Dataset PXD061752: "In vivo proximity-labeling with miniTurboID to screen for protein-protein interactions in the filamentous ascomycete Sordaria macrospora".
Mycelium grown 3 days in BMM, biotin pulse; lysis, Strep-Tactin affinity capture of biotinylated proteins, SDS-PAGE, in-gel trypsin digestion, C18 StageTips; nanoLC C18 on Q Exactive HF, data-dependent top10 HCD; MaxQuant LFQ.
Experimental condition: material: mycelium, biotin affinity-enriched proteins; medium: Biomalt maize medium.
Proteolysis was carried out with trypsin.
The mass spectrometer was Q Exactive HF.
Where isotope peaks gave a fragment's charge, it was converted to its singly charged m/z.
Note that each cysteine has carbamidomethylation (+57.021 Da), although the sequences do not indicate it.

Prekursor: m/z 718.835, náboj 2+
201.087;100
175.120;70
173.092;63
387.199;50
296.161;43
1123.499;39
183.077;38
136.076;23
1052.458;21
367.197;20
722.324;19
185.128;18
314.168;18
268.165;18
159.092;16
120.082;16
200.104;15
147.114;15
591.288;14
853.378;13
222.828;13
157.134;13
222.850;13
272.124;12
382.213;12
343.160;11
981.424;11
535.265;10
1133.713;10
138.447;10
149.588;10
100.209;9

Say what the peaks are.
201.087 → b2
175.120 → y1
173.092 → a2
387.199 → y3
296.161 → b3-H2O
1123.499 → y10
183.077 → b2-H2O
1052.458 → y9
367.197 → b4-H2O
722.324 → y6
185.128 → int(AI)
314.168 → b3
120.082 → imm(F)
200.104 → int(AQ)
591.288 → y5
853.378 → y7
157.134 → int(AI-CO)
981.424 → y8

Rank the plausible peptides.
EAIAAQMMGFPDR
Est. probability: 99%

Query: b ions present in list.
b2 and b3.

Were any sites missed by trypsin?
None present.

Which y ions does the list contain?
y1, y3, y5, y6, y7, y8, y9 and y10.

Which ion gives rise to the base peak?
The annotation at m/z 201.087 is b2, which stands for the first 2 residues (EA), charge 1+.